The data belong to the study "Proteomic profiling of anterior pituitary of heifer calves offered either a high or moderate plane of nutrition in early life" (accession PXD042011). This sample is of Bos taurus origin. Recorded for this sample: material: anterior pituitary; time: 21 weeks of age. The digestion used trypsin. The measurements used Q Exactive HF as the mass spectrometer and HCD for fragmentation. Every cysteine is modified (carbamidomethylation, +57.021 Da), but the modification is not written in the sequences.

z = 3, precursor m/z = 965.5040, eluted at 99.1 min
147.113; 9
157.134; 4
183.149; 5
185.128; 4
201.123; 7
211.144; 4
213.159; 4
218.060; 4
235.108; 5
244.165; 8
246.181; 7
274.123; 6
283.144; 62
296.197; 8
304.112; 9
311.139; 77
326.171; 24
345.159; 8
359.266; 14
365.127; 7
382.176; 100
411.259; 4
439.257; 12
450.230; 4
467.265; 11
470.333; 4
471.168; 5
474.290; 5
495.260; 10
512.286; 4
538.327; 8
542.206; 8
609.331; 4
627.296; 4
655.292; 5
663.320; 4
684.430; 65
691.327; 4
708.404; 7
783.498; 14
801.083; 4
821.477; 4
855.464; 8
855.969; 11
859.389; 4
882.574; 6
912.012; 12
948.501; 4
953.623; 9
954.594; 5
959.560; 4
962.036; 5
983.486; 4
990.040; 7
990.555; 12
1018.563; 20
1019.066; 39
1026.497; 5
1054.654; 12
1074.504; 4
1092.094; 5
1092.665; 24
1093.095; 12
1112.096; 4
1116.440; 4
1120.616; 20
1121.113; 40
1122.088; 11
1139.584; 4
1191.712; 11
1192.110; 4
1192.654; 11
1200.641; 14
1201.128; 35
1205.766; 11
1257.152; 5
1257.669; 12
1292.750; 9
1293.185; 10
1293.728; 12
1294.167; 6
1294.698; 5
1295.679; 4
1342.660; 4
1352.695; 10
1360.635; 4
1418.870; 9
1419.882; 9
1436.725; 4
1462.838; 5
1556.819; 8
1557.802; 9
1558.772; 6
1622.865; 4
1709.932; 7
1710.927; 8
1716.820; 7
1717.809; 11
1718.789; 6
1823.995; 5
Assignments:
147.113	y1
246.181	y2
359.266	y3
474.290	y4
684.430	y6
783.498	y7
882.574	y8
1054.654	y10
1191.712	y11
1292.750	y12
1462.838	y14
1622.865	y15
1709.932	y16
855.464	y16²⁺
912.012	y17²⁺
990.040	y19²⁺
1018.563	y20²⁺
1092.094	y21²⁺
1120.616	y22²⁺
1200.641	y23²⁺
1257.152	y24²⁺
311.139	b2
382.176	b3
495.260	b4
655.292	b5
859.389	b7
1112.096	y22-NH3²⁺
1192.110	y23-NH3²⁺
283.144	a2
467.265	a4
627.296	a5
157.134	int. AL-CO
183.149	int. PL-CO
185.128	int. AL
201.123	int. LS
211.144	int. PL
213.159	int. VL
218.060	int. CG
235.108	int. YA
274.123	int. LC
296.197	int. VVP
326.171	int. PLD
345.159	int. ALC
365.127	int. CGF
439.257	int. PLDL
538.327	int. PLDLV
855.969	y16²⁺+i
1019.066	y20²⁺+i
1121.113	y22²⁺+i
1710.927	y16+i
Candidate: FYALCGFGGVLSCGLTHTAVVPLDLVK (99%)
Modified residues: only the fixed ones | Precursor error: +1.1 ppm | Bonds covered: 21 of 26 | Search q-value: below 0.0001